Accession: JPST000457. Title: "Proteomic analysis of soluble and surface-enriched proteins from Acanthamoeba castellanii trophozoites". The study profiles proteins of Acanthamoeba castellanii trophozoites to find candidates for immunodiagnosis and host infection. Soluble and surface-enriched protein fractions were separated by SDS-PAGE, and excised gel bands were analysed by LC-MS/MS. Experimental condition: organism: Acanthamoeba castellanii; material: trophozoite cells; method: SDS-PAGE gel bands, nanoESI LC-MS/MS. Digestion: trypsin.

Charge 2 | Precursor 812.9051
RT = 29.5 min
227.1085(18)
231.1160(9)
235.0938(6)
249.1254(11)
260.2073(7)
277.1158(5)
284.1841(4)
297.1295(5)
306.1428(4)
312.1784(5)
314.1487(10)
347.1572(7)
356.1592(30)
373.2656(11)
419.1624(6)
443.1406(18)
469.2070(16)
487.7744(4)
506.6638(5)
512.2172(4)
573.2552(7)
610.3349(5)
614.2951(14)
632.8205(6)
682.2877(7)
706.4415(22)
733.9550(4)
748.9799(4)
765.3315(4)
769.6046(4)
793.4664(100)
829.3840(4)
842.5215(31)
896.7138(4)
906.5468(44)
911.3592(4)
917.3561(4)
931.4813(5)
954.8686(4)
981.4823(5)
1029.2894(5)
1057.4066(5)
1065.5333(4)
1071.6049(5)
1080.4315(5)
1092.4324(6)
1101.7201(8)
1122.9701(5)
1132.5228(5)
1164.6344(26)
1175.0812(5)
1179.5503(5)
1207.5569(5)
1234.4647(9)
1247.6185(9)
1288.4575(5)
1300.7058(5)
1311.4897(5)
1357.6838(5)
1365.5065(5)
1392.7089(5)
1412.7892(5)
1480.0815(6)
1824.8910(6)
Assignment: EFSPEEISSM[Oxidation]VLIK (highly likely, 90%)
Modifications: oxidation on M10
Formula: C72H117N15O25S
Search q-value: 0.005
Stretches of unproven order: E1-F2, S3-P4, S9-L12, I13-K14
Annotated peaks: y7 (793.4664), y8 (906.5468), y10 (1164.6344), y6 (706.4415), a2 (249.1254), y2 (260.2073), b2 (277.1158)